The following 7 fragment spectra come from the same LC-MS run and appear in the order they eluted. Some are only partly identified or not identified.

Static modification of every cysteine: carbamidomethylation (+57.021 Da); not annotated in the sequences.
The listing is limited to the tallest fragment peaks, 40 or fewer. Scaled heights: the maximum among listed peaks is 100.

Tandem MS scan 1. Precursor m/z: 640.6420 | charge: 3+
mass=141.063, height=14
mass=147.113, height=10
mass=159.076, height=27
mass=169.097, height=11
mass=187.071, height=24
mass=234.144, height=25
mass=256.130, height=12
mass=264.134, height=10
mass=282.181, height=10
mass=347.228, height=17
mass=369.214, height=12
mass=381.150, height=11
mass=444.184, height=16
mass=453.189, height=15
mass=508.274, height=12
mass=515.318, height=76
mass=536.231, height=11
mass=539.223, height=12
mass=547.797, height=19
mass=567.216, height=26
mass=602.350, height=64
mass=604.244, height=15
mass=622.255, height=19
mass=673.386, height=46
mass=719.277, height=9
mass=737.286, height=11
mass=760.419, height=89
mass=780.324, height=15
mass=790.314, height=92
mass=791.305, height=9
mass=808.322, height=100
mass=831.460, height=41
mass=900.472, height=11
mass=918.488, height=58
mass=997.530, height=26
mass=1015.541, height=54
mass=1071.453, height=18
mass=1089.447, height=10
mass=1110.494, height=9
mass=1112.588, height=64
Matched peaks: none
Peptide matches: unknown
Observed mass: 1918.904 Da

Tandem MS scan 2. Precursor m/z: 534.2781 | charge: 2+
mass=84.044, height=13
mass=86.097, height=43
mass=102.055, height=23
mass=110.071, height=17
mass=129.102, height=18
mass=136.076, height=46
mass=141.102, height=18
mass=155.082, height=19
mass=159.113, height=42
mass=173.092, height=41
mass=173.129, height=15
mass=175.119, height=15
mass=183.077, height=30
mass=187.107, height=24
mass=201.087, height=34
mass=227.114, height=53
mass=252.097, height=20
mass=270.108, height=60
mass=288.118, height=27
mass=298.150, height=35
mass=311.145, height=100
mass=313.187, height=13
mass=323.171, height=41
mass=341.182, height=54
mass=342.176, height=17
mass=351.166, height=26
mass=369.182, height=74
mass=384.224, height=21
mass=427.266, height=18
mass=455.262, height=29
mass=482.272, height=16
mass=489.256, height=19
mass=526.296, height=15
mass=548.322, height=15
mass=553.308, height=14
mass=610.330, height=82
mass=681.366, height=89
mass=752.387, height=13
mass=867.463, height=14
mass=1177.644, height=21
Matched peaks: none
Peptide matches: unknown
Observed mass: 1066.542 Da

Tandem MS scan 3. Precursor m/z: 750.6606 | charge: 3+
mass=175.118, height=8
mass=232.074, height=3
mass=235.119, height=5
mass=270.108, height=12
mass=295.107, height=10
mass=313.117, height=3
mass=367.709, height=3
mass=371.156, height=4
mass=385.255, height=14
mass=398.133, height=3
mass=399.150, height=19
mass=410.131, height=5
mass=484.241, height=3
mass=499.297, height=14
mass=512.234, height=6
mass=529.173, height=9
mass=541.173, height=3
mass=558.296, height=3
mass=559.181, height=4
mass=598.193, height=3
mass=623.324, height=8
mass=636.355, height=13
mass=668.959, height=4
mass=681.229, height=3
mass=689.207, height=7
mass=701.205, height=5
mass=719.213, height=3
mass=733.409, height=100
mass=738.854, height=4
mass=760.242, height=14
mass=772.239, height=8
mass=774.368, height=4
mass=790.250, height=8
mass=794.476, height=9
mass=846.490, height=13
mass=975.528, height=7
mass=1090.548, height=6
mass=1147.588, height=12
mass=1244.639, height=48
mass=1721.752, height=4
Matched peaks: none
Peptide matches: unidentified
Observed mass: 2248.960 Da

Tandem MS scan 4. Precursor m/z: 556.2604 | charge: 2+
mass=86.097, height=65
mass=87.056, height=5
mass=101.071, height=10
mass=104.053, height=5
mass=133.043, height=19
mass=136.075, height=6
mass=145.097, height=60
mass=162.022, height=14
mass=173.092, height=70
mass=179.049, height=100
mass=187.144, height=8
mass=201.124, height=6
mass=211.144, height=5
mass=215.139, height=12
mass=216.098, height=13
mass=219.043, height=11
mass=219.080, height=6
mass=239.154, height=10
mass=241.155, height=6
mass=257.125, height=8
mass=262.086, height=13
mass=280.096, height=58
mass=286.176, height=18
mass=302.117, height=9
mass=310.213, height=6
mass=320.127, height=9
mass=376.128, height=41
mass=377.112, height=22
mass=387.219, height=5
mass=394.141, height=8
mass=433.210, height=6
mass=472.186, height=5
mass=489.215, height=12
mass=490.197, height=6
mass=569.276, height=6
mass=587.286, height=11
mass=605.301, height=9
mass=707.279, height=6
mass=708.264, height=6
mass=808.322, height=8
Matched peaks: y1 +C (179.05) | y2 +T (280.10) | y3 +N (394.14) | b2 +TA (173.09) | b3 +L (286.18) | b6 +TSM (605.30) | y2-H2O (262.09) | y3-H2O (376.13) | y3-NH3 (377.11) | y4-H2O (489.22) | y4-NH3 (490.20) | y6-H2O (707.28) | y6-NH3 (708.26) | b6-H2O (587.29) | a2 (145.10) | int LT-CO (187.14) | int LT (215.14) | int NT (216.10) | int SM (219.08) | int TSM-H2O (302.12) | int TSM (320.13) | int LTSM (433.21) | Imm-L/I (86.10) | Imm-N (87.06) | Imm-M (104.05) | Imm-C(cam) (133.04)
Peptide matches: {"TALTSMLNTC": "98%"}
Intensity explained: 85% | Backbone bonds with an ion: 6 of 9 | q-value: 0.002 | Observed mass: 1110.506 Da

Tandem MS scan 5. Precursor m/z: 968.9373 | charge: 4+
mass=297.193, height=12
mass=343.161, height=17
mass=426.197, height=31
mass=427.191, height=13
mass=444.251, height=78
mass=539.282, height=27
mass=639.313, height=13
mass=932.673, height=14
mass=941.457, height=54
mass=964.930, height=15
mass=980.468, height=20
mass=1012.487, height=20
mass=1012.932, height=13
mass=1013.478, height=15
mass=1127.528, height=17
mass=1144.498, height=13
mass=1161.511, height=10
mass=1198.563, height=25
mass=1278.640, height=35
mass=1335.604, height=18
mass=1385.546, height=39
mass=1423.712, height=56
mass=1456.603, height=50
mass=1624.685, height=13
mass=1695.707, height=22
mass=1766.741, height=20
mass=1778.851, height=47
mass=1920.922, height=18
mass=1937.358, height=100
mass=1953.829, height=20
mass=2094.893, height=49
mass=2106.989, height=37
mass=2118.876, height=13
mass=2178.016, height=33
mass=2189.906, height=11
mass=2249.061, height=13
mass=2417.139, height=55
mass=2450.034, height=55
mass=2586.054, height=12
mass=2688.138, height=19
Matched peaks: none
Peptide matches: no reliable match
Observed mass: 3871.720 Da

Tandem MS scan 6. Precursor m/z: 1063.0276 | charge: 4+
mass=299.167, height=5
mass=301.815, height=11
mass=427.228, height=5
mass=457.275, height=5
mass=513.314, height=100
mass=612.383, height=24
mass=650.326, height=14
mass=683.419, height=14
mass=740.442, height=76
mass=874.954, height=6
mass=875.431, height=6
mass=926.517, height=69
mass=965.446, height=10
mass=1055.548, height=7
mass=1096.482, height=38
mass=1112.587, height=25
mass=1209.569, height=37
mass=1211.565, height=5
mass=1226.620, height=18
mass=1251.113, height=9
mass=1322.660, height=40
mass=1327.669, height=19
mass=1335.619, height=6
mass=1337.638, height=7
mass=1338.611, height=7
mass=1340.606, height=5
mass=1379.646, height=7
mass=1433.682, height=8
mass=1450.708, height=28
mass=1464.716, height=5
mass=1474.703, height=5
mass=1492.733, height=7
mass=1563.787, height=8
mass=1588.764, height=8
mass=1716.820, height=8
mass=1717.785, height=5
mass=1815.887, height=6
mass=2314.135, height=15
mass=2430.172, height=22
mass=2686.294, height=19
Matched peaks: none
Peptide matches: no peptide assigned
Observed mass: 4248.081 Da

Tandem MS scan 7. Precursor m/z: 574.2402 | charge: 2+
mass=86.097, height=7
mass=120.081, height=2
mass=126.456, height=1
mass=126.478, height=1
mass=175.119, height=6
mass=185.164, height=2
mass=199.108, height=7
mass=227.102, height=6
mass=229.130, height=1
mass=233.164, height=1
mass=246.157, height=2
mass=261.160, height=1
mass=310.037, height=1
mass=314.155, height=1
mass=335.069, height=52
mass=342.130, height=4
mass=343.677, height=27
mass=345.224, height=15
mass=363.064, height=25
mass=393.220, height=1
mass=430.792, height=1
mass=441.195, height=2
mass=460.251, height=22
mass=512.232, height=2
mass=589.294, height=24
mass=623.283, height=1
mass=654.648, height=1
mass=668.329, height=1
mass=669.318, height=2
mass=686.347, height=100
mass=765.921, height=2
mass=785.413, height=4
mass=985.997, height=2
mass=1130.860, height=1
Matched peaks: none
Peptide matches: unidentified
Observed mass: 1146.466 Da

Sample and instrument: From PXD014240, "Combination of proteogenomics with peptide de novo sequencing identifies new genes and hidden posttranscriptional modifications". Sample organism: Sordaria macrospora. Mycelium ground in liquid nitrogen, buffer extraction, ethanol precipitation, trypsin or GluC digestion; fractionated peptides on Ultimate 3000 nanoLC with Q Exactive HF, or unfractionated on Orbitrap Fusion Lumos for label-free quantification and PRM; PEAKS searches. Digestion: trypsin.